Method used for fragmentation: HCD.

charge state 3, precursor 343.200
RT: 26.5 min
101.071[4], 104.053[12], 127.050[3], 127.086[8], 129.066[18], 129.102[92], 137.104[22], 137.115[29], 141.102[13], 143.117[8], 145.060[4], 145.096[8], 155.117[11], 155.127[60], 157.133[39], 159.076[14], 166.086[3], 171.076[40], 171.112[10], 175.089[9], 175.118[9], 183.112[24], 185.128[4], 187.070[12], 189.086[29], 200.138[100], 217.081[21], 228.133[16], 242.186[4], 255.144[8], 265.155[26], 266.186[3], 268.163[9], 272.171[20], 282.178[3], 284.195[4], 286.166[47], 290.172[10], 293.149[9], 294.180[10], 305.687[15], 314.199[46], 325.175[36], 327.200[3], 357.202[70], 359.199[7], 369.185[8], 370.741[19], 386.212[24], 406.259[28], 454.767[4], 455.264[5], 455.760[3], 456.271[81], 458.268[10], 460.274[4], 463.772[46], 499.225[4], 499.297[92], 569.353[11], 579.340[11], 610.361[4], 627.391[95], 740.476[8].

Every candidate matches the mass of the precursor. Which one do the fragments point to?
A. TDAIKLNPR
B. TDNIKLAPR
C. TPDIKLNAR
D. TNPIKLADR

Answer A: TDAIKLNPR.

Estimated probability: 0.99
Marked peaks:
m/z 175.12: y(1)
m/z 189.09: a(2)
m/z 217.08: b(2)
m/z 255.14: y(2)-NH3
m/z 265.16: b(5)^2
m/z 272.17: y(2)
m/z 305.69: y(5)-NH3^2
m/z 314.20: y(5)^2
m/z 369.19: y(3)-NH3
m/z 370.74: y(6)^2
m/z 386.21: y(3)
m/z 406.26: y(7)^2
m/z 454.77: y(8)-H2O^2
m/z 463.77: y(8)^2
m/z 499.30: y(4)
m/z 610.36: y(5)-NH3
m/z 627.39: y(5)
m/z 740.48: y(6)